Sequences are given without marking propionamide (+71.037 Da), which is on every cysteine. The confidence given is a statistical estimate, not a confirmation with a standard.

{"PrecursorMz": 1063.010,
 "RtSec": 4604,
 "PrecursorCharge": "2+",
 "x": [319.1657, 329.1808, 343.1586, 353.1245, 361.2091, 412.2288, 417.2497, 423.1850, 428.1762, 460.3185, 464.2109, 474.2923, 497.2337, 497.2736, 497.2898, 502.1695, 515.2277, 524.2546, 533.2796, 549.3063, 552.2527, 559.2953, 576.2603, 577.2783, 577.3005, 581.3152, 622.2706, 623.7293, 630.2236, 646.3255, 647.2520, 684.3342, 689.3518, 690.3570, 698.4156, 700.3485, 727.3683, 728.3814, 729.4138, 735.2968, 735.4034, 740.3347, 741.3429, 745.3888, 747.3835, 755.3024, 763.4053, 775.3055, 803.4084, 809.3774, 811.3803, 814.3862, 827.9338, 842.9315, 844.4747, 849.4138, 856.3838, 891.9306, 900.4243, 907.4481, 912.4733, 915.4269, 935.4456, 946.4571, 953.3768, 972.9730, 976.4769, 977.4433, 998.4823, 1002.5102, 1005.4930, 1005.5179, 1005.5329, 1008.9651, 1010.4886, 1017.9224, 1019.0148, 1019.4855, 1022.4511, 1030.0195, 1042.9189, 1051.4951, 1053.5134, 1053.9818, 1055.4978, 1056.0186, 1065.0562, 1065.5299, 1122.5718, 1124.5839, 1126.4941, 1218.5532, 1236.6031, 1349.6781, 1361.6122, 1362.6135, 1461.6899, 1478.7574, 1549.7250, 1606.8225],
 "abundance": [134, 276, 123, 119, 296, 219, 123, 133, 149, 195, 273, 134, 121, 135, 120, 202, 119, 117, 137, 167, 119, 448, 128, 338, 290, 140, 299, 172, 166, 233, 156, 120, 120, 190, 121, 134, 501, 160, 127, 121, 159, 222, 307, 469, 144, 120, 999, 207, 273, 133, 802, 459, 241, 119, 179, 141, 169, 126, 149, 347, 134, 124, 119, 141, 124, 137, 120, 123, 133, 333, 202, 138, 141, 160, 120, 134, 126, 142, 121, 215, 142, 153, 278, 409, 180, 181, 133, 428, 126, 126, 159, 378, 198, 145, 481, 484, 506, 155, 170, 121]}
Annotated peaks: none
Hits: none found
Precursor neutral mass: 2124.005 Da

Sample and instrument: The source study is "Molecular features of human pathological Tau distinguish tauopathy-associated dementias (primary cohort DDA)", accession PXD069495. The sample originates from Homo sapiens. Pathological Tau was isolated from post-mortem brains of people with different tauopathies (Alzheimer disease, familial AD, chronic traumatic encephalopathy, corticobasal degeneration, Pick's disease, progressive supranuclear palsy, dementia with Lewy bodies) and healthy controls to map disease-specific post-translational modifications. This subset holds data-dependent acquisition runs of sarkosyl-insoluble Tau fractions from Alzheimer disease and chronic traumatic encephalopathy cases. Conditions of this sample: material: cerebral cortex; clinical group: chronic traumatic encephalopathy; extract: sarkosyl-insoluble fraction. The protease here was trypsin. Note that the instrument was timsTOF Pro.